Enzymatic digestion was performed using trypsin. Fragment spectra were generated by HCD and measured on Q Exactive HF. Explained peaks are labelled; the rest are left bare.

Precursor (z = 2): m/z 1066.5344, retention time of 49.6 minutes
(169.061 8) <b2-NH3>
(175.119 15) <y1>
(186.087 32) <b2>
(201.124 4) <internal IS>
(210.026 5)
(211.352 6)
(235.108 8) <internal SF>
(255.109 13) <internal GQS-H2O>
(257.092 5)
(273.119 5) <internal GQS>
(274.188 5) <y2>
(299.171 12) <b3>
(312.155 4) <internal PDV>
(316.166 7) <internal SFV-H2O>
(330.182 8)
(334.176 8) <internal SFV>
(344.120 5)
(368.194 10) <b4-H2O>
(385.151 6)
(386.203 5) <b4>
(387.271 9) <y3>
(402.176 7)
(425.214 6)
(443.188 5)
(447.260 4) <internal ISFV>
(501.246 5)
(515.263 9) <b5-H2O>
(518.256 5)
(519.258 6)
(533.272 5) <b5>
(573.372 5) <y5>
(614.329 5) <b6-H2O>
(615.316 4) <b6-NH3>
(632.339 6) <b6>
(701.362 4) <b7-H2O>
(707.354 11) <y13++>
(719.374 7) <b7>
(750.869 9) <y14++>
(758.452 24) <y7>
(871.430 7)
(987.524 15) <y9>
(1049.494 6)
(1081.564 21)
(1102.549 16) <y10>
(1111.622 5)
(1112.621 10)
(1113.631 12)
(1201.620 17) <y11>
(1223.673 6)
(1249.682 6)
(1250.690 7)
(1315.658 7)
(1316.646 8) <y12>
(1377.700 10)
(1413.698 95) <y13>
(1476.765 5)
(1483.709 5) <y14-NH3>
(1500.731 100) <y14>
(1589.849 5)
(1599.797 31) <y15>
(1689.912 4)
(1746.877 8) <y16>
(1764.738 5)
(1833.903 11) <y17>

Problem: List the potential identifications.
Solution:
1) GQISFVSPDVDNDGQSVLVR - very strong, 99%